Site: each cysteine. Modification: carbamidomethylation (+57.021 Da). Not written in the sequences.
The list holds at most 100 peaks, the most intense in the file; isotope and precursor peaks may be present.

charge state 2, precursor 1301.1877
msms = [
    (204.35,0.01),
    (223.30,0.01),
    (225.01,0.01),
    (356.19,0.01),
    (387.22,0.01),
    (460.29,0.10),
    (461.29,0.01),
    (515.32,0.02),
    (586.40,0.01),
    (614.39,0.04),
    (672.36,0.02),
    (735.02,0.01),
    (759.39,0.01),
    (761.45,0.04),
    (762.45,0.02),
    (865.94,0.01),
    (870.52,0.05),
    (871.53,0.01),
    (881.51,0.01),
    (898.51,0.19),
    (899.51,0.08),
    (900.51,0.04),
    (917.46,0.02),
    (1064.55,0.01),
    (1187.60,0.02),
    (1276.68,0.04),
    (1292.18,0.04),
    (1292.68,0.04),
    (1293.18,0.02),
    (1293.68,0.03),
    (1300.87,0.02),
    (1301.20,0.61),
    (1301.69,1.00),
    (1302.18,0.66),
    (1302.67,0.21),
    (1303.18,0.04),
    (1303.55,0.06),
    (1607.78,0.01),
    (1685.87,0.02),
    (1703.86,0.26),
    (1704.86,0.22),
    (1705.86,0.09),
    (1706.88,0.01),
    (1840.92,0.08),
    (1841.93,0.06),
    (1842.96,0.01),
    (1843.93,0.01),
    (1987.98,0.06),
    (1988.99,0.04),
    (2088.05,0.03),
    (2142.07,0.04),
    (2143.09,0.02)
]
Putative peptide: KVTSVVFHPSQDLVFSASPDATIR
Certainty: 90%
Modifications: none; Calculated monoisotopic mass: 2600.3599 Da; Precursor mass error: +0.4 ppm; Backbone bonds with an ion: 11 of 23; Taxon: Homo sapiens; Residues whose order the peaks leave open: K1-V2, T3-V5, P9-D12, L13-V14, S16-A17, P19-D20, A21-R24
Peak assignments: y16 (1703.86), y16 M+1 (1704.86), b8 (898.51), y4 (460.29), y16 M+2 (1705.86), b8 M+1 (899.51), y17 (1840.92), y18 (1987.98), y17 M+1 (1841.93), a8 (870.52), precursor-H2O^2 M+1 (1292.68), b7 (761.45), b8 M+2 (900.51), y12 (1276.68), precursor-H2O^2 (1292.18), y18 M+1 (1988.99), b20 (2142.07), b6 (614.39), precursor-H2O^2 M+3 (1293.68), b20 M+1 (2143.09), precursor-H2O^2 M+2 (1293.18), b7 M+1 (762.45), y6 (672.36), b5 (515.32), y16-H2O (1685.87), y22^2 (1187.60), y9 (917.46), y4 M+1 (461.29), b17 (1842.96), a6 (586.40), y7 (759.39), y10 (1064.55), a8 M+1 (871.53), VTSV internal (387.22)

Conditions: Sample source (organism): Homo sapiens. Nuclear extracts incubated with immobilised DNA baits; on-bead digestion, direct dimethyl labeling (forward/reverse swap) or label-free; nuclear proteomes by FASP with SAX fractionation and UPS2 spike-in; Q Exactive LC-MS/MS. Sample conditions: method: label-free. The proteins had been digested by trypsin. Precursors were fragmented using HCD.